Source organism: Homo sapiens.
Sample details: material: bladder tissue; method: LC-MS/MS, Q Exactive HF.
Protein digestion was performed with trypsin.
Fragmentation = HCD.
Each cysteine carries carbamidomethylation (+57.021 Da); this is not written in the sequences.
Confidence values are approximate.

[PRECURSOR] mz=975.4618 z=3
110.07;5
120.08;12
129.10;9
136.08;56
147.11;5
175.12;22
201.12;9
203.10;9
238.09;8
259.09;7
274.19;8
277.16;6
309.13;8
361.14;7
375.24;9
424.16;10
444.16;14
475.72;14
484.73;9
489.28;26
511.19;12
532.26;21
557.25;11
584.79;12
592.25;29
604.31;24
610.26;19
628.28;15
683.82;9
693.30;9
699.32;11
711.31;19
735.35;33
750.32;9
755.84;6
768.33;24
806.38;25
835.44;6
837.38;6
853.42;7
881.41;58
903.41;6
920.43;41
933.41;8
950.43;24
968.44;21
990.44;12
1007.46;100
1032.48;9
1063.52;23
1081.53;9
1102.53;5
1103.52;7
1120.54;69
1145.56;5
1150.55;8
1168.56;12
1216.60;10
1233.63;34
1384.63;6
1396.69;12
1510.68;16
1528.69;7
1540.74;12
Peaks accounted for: 175.12 is y1 +R, 274.19 is y2 +V, 375.24 is y3 +T, 489.28 is y4 +N, 604.31 is y5 +D, 735.35 is y6 +M, 806.38 is y7 +A, 920.43 is y8 +N, 1007.46 is y9 +S, 1120.54 is y10 +L, 1233.63 is y11 +L, 1396.69 is y12 +Y, 1540.74 is y14 +GS, 238.09 is b2 +(carb)-GH, 309.13 is b3 +A, 424.16 is b4 +D, 511.19 is b5 +S, 610.26 is b6 +V, 711.31 is b7 +T, 768.33 is b8 +G, 881.41 is b9 +L, 968.44 is b10 +S, 484.73 is b10^2+, 1081.53 is b11 +L, 1168.56 is b12 +S, 584.79 is b12^2+, 1384.63 is b14 +SE, 1528.69 is b16 +GS, 903.41 is y8-17, 990.44 is y9-17, 1102.53 is y10-18, 1103.52 is y10-17, 1216.60 is y11-17, 592.25 is b6-18, 693.30 is b7-18, 750.32 is b8-18, 950.43 is b10-18, 475.72 is b10-18^2+, 1063.52 is b11-18, 532.26 is b11-18^2+, 1150.55 is b12-18, 683.82 is b14-18^2+, 1510.68 is b16-18, 755.84 is b16-18^2+, 837.38 is b17-18^2+, 853.42 is a9, 201.12 is VT internal, 277.16 is YL internal, 361.14 is SSEG internal, 110.07 is Imm-H, 136.08 is Imm-Y
Candidate: (carb)-GHADSVTGLSLSSEGSYLLSNAMDNTVR (confidence 99%)
Modified residues: carbamylation on the N-terminus
Share of listed intensity explained: 89%
Source protein: U5 small nuclear ribonucleoprotein 40 kDa protein (SNRNP40, Q96DI7)